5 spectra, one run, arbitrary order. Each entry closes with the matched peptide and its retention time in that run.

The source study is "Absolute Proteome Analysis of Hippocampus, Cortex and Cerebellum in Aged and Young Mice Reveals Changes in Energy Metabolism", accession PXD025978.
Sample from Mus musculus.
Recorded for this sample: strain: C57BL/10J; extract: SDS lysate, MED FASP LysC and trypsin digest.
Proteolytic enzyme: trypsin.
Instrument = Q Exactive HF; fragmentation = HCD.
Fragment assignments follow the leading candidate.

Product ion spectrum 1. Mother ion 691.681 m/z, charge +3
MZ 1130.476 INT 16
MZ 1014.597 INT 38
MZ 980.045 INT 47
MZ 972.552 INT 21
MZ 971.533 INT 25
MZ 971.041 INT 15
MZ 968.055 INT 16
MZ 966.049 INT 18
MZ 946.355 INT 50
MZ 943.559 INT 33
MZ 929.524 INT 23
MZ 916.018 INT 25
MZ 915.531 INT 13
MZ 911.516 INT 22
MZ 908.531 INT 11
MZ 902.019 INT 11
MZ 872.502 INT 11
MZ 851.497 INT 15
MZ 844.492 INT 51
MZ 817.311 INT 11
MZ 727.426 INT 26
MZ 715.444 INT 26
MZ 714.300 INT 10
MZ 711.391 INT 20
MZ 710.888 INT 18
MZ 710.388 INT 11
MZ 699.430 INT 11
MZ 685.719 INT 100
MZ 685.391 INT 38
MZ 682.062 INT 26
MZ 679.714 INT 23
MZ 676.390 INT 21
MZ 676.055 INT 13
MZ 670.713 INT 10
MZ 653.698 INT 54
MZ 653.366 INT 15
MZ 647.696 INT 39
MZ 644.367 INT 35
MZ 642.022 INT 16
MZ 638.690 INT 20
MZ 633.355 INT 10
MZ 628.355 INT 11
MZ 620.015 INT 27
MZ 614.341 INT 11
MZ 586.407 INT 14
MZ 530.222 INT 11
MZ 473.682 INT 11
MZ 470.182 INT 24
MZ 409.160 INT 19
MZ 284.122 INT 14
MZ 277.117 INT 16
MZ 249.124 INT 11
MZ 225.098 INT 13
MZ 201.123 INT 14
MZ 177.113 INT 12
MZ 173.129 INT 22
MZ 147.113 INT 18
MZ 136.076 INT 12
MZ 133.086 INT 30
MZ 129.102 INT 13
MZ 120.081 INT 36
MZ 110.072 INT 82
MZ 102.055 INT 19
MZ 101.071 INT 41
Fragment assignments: 102.055 (immonium E), 110.072 (immonium H), 120.081 (immonium F), 129.102 (y1-H2O+), 147.113 (y1+), 225.098 (b2+), 284.122 (b5++), 409.160 (b7++), 470.182 (b4+), 473.682 (b8++), 530.222 (b9++), 586.407 (y5+), 714.300 (b6+), 715.444 (y6+), 817.311 (b7+), 844.492 (y7+), 943.559 (y8+), 946.355 (b8+), 1014.597 (y9+), 1130.476 (b10+)
Candidate sequences:
1. HSMNPFCEIAVEEAVRLK: secure, 99%
tR = 93.9 min

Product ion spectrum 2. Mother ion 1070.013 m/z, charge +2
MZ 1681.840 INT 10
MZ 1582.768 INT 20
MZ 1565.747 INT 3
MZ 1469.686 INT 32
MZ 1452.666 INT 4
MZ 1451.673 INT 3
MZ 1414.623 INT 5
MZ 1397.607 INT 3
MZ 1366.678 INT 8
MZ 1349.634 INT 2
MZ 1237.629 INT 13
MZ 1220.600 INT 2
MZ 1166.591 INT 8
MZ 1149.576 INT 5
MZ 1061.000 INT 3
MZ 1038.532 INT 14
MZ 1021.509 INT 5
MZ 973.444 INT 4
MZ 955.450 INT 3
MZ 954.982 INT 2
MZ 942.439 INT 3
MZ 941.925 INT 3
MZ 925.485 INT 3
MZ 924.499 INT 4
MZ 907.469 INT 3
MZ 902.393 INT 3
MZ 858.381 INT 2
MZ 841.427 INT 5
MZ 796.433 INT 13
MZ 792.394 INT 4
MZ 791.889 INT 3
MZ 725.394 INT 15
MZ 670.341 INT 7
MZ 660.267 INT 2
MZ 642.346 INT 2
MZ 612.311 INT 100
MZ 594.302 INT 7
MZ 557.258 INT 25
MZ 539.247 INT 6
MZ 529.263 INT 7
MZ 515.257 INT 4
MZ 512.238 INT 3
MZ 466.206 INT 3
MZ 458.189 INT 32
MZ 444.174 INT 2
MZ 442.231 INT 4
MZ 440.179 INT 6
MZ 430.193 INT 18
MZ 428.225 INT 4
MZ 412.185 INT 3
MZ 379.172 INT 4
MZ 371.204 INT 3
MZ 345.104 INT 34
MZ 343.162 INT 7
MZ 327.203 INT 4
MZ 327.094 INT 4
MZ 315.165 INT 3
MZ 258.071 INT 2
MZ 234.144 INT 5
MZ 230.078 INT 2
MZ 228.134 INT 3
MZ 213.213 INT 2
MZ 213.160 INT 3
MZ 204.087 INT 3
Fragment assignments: 213.160 (int(IV)), 228.134 (int(GGI)), 230.078 (int(DGG)), 234.144 (y2+), 327.094 (b4-H2O+), 327.203 (int(GGIV)), 343.162 (int(DGGI)), 345.104 (b4+), 371.204 (y3+), 379.172 (int(PSGH)), 428.225 (y4+), 430.193 (a5+), 440.179 (b5-H2O+), 458.189 (b5+), 466.206 (int(PSGHS)), 515.257 (y5+), 529.263 (a6+), 539.247 (b6-H2O+), 557.258 (b6+), 594.302 (y6-H2O+), 612.311 (y6+), 642.346 (a7+), 670.341 (b7+), 725.394 (y7+), 791.889 (y15++), 792.394 (y15++ M+1), 796.433 (y8+), 841.427 (y16++), 902.393 (b9+), 907.469 (y9-NH3+), 924.499 (y9+), 954.982 (y19++), 1021.509 (y10-NH3+), 1038.532 (y10+), 1061.000 (p-H2O++), 1149.576 (y11-NH3+), 1166.591 (y11+), 1220.600 (y12-NH3+), 1237.629 (y12+), 1349.634 (y13-NH3+), 1366.678 (y13+), 1397.607 (b14-NH3+), 1414.623 (b14+), 1451.673 (y14-H2O+), 1452.666 (y14-NH3+), 1469.686 (y14+), 1565.747 (y15-NH3+), 1582.768 (y15+), 1681.840 (y16+)
Candidate sequences:
1. DDGGIVICEAQNQALPSGHSK: secure, 99%
tR = 66.5 min

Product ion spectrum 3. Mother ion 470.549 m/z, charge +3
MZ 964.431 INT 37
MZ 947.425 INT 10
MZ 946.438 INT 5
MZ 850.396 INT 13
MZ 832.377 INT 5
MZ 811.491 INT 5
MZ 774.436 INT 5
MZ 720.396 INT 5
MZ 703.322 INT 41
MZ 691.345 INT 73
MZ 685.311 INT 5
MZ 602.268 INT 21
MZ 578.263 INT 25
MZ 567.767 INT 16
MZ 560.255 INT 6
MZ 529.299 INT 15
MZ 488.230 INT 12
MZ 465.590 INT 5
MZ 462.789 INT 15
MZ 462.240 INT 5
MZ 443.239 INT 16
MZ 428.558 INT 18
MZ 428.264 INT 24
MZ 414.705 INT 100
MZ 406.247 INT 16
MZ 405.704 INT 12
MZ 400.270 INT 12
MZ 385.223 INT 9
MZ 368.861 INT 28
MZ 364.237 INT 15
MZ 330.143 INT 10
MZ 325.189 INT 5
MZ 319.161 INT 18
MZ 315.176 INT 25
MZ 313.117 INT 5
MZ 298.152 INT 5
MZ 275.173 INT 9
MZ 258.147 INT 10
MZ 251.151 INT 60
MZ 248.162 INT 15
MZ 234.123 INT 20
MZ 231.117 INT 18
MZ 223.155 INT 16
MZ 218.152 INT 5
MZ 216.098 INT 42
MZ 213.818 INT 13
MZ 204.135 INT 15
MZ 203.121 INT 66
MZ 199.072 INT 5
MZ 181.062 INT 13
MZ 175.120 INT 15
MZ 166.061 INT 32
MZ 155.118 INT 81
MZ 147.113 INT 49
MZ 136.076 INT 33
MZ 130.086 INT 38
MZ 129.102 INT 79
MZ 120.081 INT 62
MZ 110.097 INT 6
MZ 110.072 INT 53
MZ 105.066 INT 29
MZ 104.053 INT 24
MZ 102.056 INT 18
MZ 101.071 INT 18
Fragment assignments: 101.071 (immonium Q), 104.053 (immonium M), 110.072 (immonium H), 120.081 (immonium F), 129.102 (y1-H2O+), 130.086 (y1-NH3+), 147.113 (y1+), 203.121 (a2+), 231.117 (b2+), 248.162 (y2+), 330.143 (int(SQN)), 385.223 (y3+), 488.230 (y4+), 560.255 (b5+), 602.268 (y5+), 685.311 (y6-H2O+), 703.322 (y6+), 832.377 (y7-H2O+), 850.396 (y7+), 946.438 (y8-H2O+), 964.431 (y8+)
Candidate sequences:
1. VMSQNFTNCHTK: secure, 99%
tR = 30.4 min

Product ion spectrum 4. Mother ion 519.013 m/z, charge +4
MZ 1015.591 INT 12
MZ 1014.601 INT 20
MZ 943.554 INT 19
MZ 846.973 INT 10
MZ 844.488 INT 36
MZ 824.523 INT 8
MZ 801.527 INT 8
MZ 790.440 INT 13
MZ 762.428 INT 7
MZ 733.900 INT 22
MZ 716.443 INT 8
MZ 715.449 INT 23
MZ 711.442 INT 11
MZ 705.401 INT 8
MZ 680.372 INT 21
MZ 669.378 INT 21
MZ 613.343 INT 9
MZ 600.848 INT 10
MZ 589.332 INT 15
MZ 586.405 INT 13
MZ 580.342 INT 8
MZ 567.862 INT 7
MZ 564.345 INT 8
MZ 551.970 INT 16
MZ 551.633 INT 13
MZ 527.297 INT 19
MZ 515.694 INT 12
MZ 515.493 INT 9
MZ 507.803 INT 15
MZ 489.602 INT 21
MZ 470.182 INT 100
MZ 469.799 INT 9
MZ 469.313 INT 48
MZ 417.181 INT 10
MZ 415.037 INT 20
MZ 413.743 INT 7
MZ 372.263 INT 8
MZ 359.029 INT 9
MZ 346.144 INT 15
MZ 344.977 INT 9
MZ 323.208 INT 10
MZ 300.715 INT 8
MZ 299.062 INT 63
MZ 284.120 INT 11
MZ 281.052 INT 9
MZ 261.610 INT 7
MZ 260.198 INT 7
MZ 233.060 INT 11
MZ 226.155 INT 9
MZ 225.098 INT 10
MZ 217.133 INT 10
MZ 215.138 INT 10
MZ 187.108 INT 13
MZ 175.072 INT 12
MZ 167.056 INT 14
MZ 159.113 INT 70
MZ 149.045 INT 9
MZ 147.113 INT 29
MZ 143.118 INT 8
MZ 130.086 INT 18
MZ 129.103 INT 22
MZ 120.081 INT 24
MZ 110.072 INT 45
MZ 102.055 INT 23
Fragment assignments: 102.055 (immonium E), 110.072 (immonium H), 120.081 (immonium F), 129.103 (y1-H2O+), 130.086 (y1-NH3+), 147.113 (y1+), 225.098 (b2+), 260.198 (y2+), 284.120 (b5++), 346.144 (int(CEI)), 413.743 (y7-H2O++), 417.181 (int(CEIA)), 470.182 (b4+), 507.803 (y9++), 564.345 (y10++), 586.405 (y5+), 680.372 (y12++), 715.449 (y6+), 844.488 (y7+), 943.554 (y8+), 1014.601 (y9+)
Candidate sequences:
1. HSMNPFCEIAVEEAVRLK: secure, 99%
tR = 93.9 min

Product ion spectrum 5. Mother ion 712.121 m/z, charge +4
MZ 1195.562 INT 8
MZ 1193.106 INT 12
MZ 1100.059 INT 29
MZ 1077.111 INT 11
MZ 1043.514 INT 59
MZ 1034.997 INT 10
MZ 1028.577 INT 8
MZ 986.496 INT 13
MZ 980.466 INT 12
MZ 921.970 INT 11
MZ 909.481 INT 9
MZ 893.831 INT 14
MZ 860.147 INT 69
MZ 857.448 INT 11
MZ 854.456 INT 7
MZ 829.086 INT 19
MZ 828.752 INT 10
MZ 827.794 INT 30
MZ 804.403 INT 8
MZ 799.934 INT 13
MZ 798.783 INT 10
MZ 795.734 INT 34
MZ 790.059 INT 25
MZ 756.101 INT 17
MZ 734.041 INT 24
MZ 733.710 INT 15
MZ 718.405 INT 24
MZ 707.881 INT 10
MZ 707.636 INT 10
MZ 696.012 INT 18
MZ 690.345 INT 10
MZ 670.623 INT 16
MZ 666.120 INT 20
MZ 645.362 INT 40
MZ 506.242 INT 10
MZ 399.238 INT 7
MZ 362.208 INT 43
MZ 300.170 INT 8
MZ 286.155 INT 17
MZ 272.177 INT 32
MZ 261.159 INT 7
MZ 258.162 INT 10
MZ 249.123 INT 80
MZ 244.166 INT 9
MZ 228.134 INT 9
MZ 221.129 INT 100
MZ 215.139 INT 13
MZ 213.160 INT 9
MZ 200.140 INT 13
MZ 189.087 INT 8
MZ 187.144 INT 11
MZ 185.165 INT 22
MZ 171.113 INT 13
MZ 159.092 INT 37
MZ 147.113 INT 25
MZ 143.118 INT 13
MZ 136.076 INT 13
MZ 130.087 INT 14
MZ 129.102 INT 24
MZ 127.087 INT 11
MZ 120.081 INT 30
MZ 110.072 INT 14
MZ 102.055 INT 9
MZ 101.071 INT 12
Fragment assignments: 101.071 (immonium Q), 102.055 (immonium E), 110.072 (immonium H), 120.081 (immonium F), 129.102 (y1-H2O+), 130.087 (y1-NH3+), 147.113 (y1+), 159.092 (immonium W), 185.165 (int(LV-CO)), 200.140 (int(IN-CO)), 213.160 (int(LV)), 221.129 (a2+), 228.134 (int(IN)), 249.123 (b2+), 258.162 (int(VW-CO)), 261.159 (int(FL)), 272.177 (int(WI-CO)), 286.155 (int(VW)), 300.170 (int(WI)), 362.208 (b3+), 399.238 (int(LVW)), 506.242 (y5+), 696.012 (y18+++), 733.710 (y19+++), 734.041 (y19+++ M+1), 795.734 (y20+++), 799.934 (y14++), 828.752 (y21+++), 829.086 (y21+++ M+1), 857.448 (y15++), 921.970 (y16++), 980.466 (y9+), 986.496 (y17++), 1034.997 (y18-NH3++), 1043.514 (y18++), 1100.059 (y19++)
Candidate sequences:
1. TFLVWINEEDHLRVISMQKGGNMK: secure, 99%
tR = 88.7 min